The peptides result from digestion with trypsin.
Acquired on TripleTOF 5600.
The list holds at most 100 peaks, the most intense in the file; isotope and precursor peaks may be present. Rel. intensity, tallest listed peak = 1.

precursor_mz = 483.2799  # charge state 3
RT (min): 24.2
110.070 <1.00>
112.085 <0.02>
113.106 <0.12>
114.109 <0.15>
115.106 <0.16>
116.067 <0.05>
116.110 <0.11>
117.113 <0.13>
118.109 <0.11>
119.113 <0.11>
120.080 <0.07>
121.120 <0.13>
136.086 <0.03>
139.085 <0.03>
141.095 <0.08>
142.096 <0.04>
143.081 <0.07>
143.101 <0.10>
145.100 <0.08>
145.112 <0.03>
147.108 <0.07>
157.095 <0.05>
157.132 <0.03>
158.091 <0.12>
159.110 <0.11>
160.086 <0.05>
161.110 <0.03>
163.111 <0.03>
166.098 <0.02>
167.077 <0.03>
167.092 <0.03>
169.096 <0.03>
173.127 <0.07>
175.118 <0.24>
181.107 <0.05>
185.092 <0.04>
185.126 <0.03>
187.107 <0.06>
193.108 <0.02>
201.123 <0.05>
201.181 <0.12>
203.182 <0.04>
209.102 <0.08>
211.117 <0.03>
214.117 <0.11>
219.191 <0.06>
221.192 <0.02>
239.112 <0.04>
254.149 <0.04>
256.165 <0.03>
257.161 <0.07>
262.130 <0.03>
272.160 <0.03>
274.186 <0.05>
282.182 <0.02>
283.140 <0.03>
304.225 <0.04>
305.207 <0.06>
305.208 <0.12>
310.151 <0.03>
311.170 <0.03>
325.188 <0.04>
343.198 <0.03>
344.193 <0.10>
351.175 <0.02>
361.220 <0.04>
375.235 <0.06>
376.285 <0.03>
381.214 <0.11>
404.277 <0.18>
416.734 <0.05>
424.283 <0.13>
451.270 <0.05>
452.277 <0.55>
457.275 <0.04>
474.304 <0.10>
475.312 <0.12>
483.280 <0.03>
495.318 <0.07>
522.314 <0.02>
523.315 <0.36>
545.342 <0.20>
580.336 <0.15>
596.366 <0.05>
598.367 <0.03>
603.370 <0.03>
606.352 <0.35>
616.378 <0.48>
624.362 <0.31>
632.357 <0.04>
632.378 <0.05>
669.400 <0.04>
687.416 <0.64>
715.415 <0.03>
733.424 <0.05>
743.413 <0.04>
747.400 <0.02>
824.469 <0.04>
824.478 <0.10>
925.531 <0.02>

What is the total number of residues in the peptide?
A total of 11 residues.

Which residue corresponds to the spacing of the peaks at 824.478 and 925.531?
Between the peaks lies a gap of 101.053, matching threonine (T), for which the residue mass is 101.048.

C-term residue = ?
Arginine (R).

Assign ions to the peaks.
175.118: y1, 274.186: y2, 361.220: y3, 474.304: y4, 545.342: y5, 616.378: y6, 687.416: y7, 824.478: y8, 925.531: y9, 452.277: b1, 523.315: b2, 624.362: b3, 381.214: b4^2, 416.734: b5^2, 158.091: y1-NH3, 257.161: y2-NH3, 344.193: y3-NH3, 457.275: y4-NH3, 598.367: y6-H2O, 669.400: y7-H2O, 606.352: b3-H2O, 743.413: b4-H2O, 424.283: a1, 495.318: a2, 596.366: a3, 483.280: precursor^3, 143.081: int(AA), 169.096: int(SV-H2O), 173.127: int(LS-CO), 181.107: int(HA-CO), 187.107: int(SV), 201.123: int(LS), 209.102: int(HA), 211.117: int(TH-CO), 214.117: int(AAA), 239.112: int(TH), 254.149: int(ALS-H2O), 256.165: int(AAL), 272.160: int(ALS), 310.151: int(ATH), 343.198: int(AALS), 351.175: int(HAAA), 110.070: Imm-H, 112.085: Imm-R-NH3, 113.106: reporter ion, 114.109: reporter ion, 115.106: reporter ion, 116.110: reporter ion, 117.113: reporter ion, 118.109: reporter ion, 119.113: reporter ion, 121.120: reporter ion

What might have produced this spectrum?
{"(itraq8)-FATHAAALSVR": 0.99}

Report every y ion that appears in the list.
y1, y2, y3, y4, y5, y6, y7, y8 and y9.

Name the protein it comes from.
Splicing factor, proline- and glutamine-rich (Sfpq, Q8VIJ6), residues 358 to 368.

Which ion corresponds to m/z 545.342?
The peak at m/z 545.342 comes from y5, that is, the last 5 residues (ALSVR), charge 1+.

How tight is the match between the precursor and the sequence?
Calculation gives m/z 483.2823, hence an error of -4.9 ppm.